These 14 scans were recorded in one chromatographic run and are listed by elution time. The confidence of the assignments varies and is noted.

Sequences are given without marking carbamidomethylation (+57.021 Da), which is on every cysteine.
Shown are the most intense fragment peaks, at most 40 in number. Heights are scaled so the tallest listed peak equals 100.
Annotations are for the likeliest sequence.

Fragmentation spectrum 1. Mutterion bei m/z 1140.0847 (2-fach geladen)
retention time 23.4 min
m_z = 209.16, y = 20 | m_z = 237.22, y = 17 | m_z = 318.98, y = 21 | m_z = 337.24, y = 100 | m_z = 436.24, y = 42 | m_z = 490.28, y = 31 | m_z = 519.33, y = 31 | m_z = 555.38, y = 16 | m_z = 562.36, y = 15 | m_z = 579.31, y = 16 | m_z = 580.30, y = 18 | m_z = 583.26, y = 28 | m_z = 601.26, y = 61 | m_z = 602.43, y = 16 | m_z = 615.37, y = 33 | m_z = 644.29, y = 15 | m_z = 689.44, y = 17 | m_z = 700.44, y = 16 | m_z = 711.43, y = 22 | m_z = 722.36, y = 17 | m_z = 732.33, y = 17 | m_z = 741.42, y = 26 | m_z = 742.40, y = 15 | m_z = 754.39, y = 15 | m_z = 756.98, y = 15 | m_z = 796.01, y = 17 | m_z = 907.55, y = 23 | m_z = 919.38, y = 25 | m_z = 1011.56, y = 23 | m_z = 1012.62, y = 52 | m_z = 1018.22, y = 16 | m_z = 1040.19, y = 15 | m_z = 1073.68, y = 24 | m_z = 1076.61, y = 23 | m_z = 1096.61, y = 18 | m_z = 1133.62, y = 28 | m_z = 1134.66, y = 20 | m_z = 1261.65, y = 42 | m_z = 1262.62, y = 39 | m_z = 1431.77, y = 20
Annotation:
ion	m/z
y4	490.28
y6 +PI	700.44
y11	1261.65
y13 +AV	1431.77
b3 +AQH	337.24
b4 +V	436.24
b5 +F	583.26
b6 +Q	711.43
b8 +HA	919.38
a5	555.38
y11 isotope	1262.62
Proposed sequence: AQHVFQHAVPQEGKPITNQK with a sodium ion in place of a proton (+21.982 Da) (unlocalised)
Est. probability: 0.90
Also possible: none
Organism: Homo sapiens

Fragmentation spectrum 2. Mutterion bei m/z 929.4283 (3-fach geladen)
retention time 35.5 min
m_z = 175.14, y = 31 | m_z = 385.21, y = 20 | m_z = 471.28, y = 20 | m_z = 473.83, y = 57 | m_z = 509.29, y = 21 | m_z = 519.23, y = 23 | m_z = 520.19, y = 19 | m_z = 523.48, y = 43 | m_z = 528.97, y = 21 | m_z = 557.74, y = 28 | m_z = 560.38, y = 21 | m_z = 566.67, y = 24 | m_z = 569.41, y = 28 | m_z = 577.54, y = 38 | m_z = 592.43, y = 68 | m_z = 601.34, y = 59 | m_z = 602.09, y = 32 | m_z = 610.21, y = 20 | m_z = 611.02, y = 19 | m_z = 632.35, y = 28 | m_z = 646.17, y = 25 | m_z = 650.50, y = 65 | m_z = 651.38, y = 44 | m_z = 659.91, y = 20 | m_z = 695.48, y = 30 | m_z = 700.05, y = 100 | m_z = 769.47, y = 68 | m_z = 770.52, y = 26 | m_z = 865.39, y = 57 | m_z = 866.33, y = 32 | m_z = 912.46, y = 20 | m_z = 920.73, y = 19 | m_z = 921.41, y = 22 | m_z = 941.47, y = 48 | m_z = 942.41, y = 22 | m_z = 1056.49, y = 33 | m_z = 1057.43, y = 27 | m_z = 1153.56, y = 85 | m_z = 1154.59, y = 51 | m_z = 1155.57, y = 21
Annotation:
ion	m/z
y1 +R	175.14
y5	519.23
y6 +I	632.35
y7 +H	769.47
y7++	385.21
y9 +GD	941.47
y9++	471.28
y10 +N[Deamidated]	1056.49
y10++	528.97
y11 +P	1153.56
y18++	921.41
b8++	473.83
b10++ +VS	566.67
b12++ +SV	659.91
b13++ +A	695.48
y15+++ or b9++	523.48
y11++ or b16+++	577.54
y7 isotope	770.52
y9 isotope	942.41
y10 isotope	1057.43
y11 isotope	1154.59
Proposed sequence: TM[Oxidation]HGHDHNVSSVAIMPN[Deamidated]GDHIVSASR
Est. probability: 0.95
Also possible: none
Theoretical neutral mass: 2785.2660 Da
Matched intensity: 51%
Bond coverage: 11 of 25
Organism: Homo sapiens

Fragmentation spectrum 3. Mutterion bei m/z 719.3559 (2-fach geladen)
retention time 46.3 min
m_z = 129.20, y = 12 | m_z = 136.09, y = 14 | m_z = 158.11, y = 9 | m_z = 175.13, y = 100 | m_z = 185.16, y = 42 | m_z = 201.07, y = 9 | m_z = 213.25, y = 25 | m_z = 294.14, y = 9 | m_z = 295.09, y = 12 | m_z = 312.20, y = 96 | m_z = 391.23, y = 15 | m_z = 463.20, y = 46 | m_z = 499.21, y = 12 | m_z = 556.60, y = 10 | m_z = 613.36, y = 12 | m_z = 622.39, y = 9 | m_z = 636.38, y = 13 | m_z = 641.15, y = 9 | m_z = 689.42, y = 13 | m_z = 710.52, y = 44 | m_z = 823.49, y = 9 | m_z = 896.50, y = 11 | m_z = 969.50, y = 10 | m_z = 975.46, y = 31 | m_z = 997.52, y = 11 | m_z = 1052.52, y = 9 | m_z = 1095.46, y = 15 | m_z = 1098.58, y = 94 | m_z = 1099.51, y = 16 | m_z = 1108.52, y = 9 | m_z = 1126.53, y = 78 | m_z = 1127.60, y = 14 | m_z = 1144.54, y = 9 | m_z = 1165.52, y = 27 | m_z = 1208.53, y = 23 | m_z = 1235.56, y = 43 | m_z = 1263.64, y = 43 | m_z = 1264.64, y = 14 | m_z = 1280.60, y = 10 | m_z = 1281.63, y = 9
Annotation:
ion	m/z
y1 +R	175.13
y2 +H	312.20
y8	975.46
y10++ +LD[Cation:Na]	613.36
b2 +IV	213.25
b4 +LD[Cation:Na]	463.20
b9	997.52
b10 +E	1126.53
b11 +H	1263.64
y1-NH3	158.11
y2-H2O	294.14
y2-NH3	295.09
y9-NH3	1095.46
y10-NH3	1208.53
b10-H2O	1108.52
a2	185.16
a6	636.38
a9	969.50
a10	1098.58
parent-H2O++	710.52
b10 isotope	1127.60
b11 isotope	1264.64
Proposed sequence: IVLDNSVFSEHR, carrying a sodium ion in place of a proton (+21.982 Da) at an undetermined site
Est. probability: 0.90
Also possible: none

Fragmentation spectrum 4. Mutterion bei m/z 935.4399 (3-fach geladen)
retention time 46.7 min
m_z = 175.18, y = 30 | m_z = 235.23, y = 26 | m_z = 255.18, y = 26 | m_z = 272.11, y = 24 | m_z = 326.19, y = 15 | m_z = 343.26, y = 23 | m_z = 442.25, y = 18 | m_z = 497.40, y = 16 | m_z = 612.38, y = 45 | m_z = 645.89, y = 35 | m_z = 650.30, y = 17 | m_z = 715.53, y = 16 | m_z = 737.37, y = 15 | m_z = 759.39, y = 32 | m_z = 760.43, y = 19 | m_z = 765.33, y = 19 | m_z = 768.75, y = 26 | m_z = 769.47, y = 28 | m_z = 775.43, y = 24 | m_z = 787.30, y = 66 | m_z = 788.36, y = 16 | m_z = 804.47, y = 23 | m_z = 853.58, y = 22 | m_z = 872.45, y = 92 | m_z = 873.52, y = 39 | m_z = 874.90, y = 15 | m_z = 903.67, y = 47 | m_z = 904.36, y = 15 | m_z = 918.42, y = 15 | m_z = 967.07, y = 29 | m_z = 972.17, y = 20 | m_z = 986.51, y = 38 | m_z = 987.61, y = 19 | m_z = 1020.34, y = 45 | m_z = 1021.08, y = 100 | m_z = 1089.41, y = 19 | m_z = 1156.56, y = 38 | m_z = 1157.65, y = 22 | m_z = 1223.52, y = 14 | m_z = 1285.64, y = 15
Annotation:
ion	m/z
y1 +R	175.18
y2 +P	272.11
y3 +A	343.26
y4 +V	442.25
y6 +GL	612.38
y7 +Y	775.43
y8 +P	872.45
y9 +N	986.51
y11 +GL	1156.56
y12 +E	1285.64
y17++	874.90
y18++ +G	903.67
y19++ +H	972.17
y20++ +P	1020.34
y21++ +H	1089.41
y24++ +PGN	1223.52
b9	765.33
b14++	645.89
b19++	853.58
b21++ +LN	967.07
y2-NH3	255.18
y3-NH3	326.19
a9	737.37
y8 isotope	873.52
y9 isotope	987.61
y11 isotope	1157.65
Proposed sequence: TGSGGPGNHPHGPDASAEGLNPYGLVAPR + a sodium ion in place of a proton (+21.982 Da) (site open)
Est. probability: 0.90
Also possible: none
Organism: Homo sapiens

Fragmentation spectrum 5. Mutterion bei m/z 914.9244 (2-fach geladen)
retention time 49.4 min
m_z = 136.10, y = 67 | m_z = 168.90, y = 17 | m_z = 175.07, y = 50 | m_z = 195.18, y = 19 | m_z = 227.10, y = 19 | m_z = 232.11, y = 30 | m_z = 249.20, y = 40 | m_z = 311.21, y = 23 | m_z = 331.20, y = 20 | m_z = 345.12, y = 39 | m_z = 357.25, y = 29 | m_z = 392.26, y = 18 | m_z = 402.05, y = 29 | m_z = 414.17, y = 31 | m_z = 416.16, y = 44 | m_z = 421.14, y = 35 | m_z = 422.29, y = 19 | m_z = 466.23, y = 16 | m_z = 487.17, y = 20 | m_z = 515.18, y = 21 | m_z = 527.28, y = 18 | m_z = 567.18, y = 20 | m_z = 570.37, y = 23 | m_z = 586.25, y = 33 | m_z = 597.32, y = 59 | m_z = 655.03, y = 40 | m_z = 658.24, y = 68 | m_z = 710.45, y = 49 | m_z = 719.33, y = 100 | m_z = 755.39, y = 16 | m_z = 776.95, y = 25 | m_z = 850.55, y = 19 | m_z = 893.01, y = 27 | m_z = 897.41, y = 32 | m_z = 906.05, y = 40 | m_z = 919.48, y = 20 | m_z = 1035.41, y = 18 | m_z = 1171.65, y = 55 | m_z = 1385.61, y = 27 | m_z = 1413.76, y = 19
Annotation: -
Proposed sequence: not identified

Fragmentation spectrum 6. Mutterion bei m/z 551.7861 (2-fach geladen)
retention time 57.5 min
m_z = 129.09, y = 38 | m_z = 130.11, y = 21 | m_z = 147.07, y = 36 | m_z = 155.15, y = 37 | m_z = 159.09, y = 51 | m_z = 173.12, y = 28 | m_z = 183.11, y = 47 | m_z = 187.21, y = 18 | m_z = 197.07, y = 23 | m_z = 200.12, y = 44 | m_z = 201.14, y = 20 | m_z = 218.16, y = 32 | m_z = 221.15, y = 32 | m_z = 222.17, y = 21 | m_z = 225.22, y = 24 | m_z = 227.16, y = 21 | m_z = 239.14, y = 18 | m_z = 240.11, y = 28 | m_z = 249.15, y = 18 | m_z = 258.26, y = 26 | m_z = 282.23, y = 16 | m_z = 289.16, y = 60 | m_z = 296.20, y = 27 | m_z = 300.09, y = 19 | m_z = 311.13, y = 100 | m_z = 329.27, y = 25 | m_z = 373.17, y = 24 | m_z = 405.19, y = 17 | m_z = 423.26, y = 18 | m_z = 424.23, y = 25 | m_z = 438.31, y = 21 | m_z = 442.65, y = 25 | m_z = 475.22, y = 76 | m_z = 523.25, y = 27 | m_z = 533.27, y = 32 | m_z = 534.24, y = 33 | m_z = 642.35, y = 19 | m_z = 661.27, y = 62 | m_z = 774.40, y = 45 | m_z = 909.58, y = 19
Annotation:
ion	m/z
y1 +K	147.07
y2 +A	218.16
y3 +A	289.16
y4 +W	475.22
y5 +W	661.27
y6 +L	774.40
b3 +EAQ	329.27
y1-H2O	129.09
y2-H2O	200.12
b2-H2O	183.11
b3-H2O	311.13
b4-H2O	424.23
a2	173.12
Imm-W	159.09
Proposed sequence: EAQLWWAAK
Est. probability: 0.99
Also possible: none
Theoretical neutral mass: 1101.5607 Da
Matched intensity: 53%
Bond coverage: 6 of 8
Organism: Homo sapiens

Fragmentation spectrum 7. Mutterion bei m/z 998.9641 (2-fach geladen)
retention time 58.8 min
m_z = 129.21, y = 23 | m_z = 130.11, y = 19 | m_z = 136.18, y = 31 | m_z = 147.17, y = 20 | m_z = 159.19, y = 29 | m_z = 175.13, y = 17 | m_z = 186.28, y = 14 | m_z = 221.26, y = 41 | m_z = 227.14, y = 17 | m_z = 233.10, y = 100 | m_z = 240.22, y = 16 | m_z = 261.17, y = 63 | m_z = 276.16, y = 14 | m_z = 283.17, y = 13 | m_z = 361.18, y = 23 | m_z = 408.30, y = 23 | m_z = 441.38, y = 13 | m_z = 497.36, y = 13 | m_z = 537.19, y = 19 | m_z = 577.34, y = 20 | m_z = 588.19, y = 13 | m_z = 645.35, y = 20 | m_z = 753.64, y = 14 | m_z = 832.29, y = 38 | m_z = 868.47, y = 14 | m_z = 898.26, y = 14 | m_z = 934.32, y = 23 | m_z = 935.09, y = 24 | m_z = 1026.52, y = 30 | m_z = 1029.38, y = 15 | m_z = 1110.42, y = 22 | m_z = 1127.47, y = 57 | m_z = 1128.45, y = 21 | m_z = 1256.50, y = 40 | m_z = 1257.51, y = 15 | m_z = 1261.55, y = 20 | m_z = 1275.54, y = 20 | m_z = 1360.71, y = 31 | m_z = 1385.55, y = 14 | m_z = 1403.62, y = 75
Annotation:
ion	m/z
y1 +K	147.17
y8	868.47
y10 +SA	1026.52
y11 +T	1127.47
y12 +E	1256.50
y13 +F	1403.62
y15++ +PY	832.29
b2 +YG	221.26
y1-H2O	129.21
y11-NH3	1110.42
y13-H2O	1385.55
y11 isotope	1128.45
y12 isotope	1257.51
Proposed sequence: YGIPYFETSAATGQNVEK with a sodium ion in place of a proton (+21.982 Da) (unlocalised)
Est. probability: 0.40
Also possible: none

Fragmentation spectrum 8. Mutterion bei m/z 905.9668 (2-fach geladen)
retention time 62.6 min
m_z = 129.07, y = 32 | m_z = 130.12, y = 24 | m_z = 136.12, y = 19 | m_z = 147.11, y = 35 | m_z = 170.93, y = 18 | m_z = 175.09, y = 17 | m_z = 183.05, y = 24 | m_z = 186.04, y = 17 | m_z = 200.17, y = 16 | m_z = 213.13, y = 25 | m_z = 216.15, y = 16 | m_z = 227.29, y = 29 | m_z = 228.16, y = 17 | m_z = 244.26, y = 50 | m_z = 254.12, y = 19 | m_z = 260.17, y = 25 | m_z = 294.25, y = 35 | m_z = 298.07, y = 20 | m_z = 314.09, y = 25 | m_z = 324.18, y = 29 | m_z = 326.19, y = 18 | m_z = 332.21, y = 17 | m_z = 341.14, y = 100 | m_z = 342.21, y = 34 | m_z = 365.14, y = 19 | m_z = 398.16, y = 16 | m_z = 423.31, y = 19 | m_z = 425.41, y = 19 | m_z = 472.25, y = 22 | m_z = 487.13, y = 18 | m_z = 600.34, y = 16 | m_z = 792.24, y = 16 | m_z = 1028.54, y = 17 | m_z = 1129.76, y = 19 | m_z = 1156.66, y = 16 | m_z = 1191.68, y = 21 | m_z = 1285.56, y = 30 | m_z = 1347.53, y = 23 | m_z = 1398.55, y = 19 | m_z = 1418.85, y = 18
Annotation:
ion	m/z
y1 +K	147.11
y2 +F	294.25
y3 +A	365.14
y11	1156.66
y12 +E	1285.56
y13 +L	1398.55
b8	792.24
b14	1347.53
y1-H2O	129.07
b4-H2O	324.18
a2	200.17
a4	314.09
Proposed sequence: VQGGALEDSQLVAGVAFK and a sodium ion in place of a proton (+21.982 Da), position not fixed by the fragments
Est. probability: 0.90
Also possible: none
Organism: Homo sapiens

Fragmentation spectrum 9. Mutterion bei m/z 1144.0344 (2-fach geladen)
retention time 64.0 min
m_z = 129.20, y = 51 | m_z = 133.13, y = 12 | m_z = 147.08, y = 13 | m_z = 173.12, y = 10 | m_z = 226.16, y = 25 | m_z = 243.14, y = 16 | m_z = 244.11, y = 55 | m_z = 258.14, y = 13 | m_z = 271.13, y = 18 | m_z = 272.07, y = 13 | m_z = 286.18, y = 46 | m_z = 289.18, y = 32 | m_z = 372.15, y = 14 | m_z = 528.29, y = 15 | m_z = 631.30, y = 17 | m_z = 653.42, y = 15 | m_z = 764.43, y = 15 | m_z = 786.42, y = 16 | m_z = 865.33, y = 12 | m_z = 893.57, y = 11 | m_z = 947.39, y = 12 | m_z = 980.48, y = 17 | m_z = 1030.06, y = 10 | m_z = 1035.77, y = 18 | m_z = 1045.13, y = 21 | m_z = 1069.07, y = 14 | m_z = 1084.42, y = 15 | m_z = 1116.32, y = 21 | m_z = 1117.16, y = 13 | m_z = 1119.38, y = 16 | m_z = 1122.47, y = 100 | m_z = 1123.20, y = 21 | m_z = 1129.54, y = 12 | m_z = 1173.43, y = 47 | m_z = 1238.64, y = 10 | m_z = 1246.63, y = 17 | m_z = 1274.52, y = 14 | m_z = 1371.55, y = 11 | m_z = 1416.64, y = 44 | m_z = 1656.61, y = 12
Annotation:
ion	m/z
y1 +K	147.08
y2 +P	244.11
y3 +K	372.15
y5 +VC	631.30
b2 +DG	173.12
b3 +L	286.18
b8	893.57
b10 +PE	1119.38
b14	1656.61
y1-H2O	129.20
y2-H2O	226.16
a3	258.14
a7	764.43
a8	865.33
Proposed sequence: DGLLENQTPEFFQDVCKPK and a sodium ion in place of a proton (+21.982 Da), position not fixed by the fragments
Est. probability: 0.40
Also possible: none

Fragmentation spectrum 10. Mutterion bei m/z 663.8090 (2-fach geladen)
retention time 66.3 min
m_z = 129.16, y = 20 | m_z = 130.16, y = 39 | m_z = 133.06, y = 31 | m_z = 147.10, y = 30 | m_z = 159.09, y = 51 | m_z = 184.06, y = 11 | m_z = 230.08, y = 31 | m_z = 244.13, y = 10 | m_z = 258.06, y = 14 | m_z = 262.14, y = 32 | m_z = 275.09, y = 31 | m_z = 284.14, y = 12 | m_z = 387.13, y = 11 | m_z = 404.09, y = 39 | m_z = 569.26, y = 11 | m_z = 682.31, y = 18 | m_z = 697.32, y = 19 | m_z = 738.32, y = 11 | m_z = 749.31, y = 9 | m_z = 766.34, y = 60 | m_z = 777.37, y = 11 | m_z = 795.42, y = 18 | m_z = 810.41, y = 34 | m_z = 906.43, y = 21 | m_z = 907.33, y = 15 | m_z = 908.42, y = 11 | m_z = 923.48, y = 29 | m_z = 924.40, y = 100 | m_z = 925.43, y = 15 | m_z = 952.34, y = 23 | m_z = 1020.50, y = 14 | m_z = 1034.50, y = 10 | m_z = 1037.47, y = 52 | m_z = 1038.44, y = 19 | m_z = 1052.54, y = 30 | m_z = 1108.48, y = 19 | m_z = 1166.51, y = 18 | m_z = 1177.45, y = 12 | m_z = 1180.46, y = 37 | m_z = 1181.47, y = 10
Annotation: -
Proposed sequence: unidentified

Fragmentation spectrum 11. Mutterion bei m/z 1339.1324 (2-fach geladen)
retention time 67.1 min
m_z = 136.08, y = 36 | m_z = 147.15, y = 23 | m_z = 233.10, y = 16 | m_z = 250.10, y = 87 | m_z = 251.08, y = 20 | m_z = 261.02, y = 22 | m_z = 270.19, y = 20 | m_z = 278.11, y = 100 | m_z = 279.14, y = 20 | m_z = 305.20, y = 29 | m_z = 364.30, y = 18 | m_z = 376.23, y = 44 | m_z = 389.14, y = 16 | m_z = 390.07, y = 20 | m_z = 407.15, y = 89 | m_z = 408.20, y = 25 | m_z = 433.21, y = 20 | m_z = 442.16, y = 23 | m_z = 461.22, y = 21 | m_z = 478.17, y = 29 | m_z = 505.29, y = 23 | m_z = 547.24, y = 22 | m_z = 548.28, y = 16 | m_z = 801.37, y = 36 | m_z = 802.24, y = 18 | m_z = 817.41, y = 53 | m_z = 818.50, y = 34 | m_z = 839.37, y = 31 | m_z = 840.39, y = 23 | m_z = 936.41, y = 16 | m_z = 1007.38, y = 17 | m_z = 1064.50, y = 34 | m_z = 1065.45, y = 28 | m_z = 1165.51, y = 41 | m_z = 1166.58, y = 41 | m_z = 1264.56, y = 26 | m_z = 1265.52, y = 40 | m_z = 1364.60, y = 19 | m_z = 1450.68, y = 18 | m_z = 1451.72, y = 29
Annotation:
ion	m/z
y1 +K	147.15
y3 +GT	305.20
y4 +A	376.23
y8	839.37
y10 +PA	1007.38
y11 +G	1064.50
y12 +T	1165.51
y13 +V	1264.56
y15 +SV	1450.68
b2 +NY	278.11
b3 +E	407.15
b4 +A	478.17
b2-NH3	261.02
b3-H2O	389.14
b3-NH3	390.07
b4-NH3	461.22
b5-H2O	547.24
a2	250.10
Imm-Y	136.08
b3 isotope	408.20
y11 isotope	1065.45
Proposed sequence: NYEASVDSLTFSVVTGPAPSQEAGTK with a sodium ion in place of a proton (+21.982 Da); the site is not settled
Est. probability: 0.40
Also possible: none

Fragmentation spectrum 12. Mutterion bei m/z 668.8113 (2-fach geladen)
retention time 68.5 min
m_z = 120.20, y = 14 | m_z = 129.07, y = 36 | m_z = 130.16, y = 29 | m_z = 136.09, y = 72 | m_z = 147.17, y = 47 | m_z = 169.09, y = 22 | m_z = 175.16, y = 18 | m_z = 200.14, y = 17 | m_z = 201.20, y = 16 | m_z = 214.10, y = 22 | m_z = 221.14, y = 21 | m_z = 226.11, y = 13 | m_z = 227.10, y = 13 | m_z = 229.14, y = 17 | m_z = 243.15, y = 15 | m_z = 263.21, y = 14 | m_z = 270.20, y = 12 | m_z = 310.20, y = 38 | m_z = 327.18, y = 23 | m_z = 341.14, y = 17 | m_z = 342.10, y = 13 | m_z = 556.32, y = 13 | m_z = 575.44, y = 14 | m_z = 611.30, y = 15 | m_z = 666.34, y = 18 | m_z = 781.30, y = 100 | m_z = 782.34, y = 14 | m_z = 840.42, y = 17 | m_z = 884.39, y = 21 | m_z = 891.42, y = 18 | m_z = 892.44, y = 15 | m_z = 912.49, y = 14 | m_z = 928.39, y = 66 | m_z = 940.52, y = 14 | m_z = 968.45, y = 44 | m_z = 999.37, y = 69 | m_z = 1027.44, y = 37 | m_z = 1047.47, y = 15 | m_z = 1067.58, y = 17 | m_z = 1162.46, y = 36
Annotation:
ion	m/z
y1 +K	147.17
y2 +Y	310.20
y4 +FV	556.32
y8	968.45
y9 +V	1067.58
y11++ +GP	611.30
b3 +DGP	270.20
b8	781.30
b9 +F	928.39
b10 +V	1027.44
y1-H2O	129.07
a4	341.14
Imm-F	120.20
Imm-Y	136.09
b8 isotope	782.34
Proposed sequence: DGPVGFADFVYK and a sodium ion in place of a proton (+21.982 Da), position not fixed by the fragments
Est. probability: 0.90
Also possible: none
Organism: Homo sapiens

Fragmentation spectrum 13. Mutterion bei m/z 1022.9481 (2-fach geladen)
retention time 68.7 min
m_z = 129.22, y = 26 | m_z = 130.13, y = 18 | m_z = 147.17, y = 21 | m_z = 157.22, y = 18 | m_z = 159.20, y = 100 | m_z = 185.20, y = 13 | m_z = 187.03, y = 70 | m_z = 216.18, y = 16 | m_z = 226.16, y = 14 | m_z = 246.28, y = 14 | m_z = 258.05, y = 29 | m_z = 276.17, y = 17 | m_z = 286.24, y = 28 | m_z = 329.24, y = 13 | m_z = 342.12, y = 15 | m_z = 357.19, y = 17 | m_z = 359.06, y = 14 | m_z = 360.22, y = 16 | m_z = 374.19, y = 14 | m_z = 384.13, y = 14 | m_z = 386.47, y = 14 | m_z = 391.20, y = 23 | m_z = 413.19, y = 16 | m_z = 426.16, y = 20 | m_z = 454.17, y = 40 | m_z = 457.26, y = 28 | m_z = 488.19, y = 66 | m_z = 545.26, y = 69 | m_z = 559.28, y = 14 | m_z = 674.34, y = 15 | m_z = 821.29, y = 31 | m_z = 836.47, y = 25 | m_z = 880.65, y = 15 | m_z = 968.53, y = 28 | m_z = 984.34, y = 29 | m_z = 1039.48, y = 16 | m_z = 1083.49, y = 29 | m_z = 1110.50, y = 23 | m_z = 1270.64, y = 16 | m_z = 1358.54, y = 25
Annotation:
ion	m/z
y1 +K	147.17
y2 +E	276.17
y10	1358.54
y14++	880.65
b2 +SV	187.03
b3 +V	286.24
b9	984.34
y4-H2O	457.26
a2	159.20
a3 or y2-H2O	258.05
Proposed sequence: SVVSQSVCDYFFEAQEK and a sodium ion in place of a proton (+21.982 Da), position not fixed by the fragments
Est. probability: 0.40
Also possible: none

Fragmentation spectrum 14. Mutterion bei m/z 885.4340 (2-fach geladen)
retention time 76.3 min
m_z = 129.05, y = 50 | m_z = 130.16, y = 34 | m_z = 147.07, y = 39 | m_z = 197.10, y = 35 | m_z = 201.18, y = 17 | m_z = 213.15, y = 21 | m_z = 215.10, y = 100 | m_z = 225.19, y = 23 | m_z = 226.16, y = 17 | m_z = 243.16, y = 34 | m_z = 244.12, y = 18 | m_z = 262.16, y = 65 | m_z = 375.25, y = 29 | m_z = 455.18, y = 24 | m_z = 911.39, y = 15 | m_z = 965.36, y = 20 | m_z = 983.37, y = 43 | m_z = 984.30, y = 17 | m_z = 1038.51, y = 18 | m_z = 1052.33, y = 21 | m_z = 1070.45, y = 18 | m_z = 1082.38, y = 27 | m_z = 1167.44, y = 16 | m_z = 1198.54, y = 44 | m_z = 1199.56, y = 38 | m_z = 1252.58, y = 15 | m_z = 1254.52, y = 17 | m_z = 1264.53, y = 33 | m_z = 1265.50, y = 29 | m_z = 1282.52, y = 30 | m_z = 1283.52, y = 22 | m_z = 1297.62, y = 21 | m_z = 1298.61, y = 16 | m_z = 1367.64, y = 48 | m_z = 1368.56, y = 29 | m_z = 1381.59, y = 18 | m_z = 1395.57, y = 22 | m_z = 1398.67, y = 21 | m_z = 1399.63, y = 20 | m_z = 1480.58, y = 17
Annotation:
ion	m/z
y1 +K	147.07
y2 +D	262.16
y3 +L	375.25
y9	1038.51
y10 +C	1198.54
y11 +V	1297.62
y12 +T	1398.67
b2 +EL	243.16
b8	983.37
b9 +V	1082.38
b11 +LS	1282.52
b12 +L	1395.57
y1-H2O	129.05
y12-NH3	1381.59
b2-H2O	225.19
b4-H2O	455.18
b8-H2O	965.36
b11-H2O	1264.53
a2	215.10
a11	1254.52
b8 isotope	984.30
y10 isotope	1199.56
b11 isotope	1283.52
y11 isotope	1298.61
y12 isotope	1399.63
Proposed sequence: ELETVCNDVLSLLDK plus a sodium ion in place of a proton (+21.982 Da), site not determined
Est. probability: 0.90
Also possible: none
Organism: Homo sapiens

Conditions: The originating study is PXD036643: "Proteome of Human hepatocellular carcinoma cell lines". The sample was taken from Homo sapiens. Recorded for this sample: run type: fraction series; strain: HCCLM3; material: cultured cells; health: hepatocellular carcinoma; medium: DMEM with 10% fetal bovine serum; extract: whole-cell lysate tryptic peptides, high-pH reversed-phase fractionated; fraction: 4. Cleaved with trypsin. Note that the data were acquired on Q Exactive HF with HCD fragmentation. MS2 resolution: low (0.5 m/z tolerance).